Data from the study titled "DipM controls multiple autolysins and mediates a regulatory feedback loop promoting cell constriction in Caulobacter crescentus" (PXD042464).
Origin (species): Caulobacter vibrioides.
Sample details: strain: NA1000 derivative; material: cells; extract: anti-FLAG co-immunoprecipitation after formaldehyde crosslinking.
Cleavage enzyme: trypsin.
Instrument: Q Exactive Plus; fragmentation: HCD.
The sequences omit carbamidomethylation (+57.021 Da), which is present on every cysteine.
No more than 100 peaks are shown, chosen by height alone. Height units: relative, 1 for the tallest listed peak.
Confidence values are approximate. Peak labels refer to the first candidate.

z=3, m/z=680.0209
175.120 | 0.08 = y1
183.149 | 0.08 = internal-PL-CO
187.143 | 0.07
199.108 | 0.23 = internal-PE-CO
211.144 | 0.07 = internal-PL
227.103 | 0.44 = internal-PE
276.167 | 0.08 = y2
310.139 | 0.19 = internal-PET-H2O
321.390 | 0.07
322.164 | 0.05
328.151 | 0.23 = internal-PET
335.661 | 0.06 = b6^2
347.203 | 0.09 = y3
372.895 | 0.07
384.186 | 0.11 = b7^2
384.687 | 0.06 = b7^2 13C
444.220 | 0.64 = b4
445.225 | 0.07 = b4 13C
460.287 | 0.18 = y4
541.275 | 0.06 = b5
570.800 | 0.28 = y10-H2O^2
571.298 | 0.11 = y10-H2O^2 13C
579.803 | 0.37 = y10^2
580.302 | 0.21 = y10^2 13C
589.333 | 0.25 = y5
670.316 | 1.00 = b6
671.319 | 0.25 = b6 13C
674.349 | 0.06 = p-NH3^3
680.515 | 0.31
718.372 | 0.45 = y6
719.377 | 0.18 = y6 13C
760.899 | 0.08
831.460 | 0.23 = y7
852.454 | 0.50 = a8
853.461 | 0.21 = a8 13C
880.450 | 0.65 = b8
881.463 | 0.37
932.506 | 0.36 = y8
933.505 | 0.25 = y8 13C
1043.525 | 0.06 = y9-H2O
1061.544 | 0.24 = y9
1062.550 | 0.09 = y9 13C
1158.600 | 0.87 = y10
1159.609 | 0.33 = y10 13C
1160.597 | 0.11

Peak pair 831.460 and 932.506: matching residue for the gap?
Between the peaks lies a gap of 101.046, matching threonine (T), for which the residue mass is 101.048.

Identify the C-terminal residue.
Arginine, i.e. R.

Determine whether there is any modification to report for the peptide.
Modifications to report: none.

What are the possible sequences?
ARTDPEPLPETIEELATR
Estimated confidence: 0.99

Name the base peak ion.
At m/z 670.316: b6, corresponding to the first 6 residues (ARTDPE), charge 1+.

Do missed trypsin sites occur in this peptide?
Yes: after R2 (1 in all).

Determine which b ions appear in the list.
b4, b5, b6, b7 and b8.

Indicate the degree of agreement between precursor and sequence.
The error is +1.5 ppm, given a calculated m/z of 680.0199.